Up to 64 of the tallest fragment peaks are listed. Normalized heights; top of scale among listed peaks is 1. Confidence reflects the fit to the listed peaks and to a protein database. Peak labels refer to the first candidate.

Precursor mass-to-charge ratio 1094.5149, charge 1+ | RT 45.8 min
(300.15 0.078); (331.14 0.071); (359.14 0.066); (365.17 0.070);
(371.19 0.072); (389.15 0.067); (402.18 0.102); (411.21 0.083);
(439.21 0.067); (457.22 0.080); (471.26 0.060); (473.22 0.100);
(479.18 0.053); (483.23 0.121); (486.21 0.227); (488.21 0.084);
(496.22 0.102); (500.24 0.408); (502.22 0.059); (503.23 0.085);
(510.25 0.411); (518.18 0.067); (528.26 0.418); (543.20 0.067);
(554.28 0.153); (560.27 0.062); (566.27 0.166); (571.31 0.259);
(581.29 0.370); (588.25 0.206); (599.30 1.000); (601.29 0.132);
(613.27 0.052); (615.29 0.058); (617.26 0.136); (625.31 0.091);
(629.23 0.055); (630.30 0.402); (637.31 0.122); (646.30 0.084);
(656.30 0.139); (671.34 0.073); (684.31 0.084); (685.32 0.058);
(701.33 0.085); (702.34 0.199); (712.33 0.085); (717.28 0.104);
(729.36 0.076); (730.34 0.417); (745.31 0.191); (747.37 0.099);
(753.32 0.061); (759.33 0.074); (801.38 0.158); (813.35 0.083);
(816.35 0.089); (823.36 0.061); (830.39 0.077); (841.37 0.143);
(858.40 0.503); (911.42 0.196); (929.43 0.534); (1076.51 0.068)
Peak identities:
| m/z | ion |
|---|---|
| 365.17 | y3 |
| 496.22 | y4 |
| 753.32 | y7 |
| 457.22 | b4 |
| 528.26 | b5 |
| 599.30 | b6 |
| 730.34 | b7 |
| 858.40 | b8 |
| 929.43 | b9 |
| 510.25 | b5-18 |
| 581.29 | b6-18 |
| 712.33 | b7-18 |
| 841.37 | b8-17 |
| 911.42 | b9-18 |
| 571.31 | a6 |
| 702.34 | a7 |
| 830.39 | a8 |
| 1076.51 | prec-18 |
| 300.15 | int LDA |
| 331.14 | int AMQ |
| 371.19 | int LDAA |
| 389.15 | int DAAM |
| 402.18 | int AAMQ |
Leading candidate: EVLDAAMQAF (secure, 99%)
Modified residues: none
Chemical formula: C48H75N11O16S
Calculated mass: 1093.5114 Da
Error: -3.4 ppm
Matched intensity: 54%
Backbone bonds with an ion: 7 of 9
Source protein: Protein-tyrosine sulfotransferase 2 (TPST2, O60704)
Measured neutral mass: 1093.508 Da

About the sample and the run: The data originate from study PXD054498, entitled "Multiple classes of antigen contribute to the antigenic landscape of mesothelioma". Species of origin: Homo sapiens. Sample details: material: pleural effusion cells; clinical group: epithelioid malignant pleural mesothelioma; extract: HLA class I peptides (W6/32 immunoprecipitation). Protease digestion: not performed. Mass spectrometer used: Bruker Daltonics timsTOF series.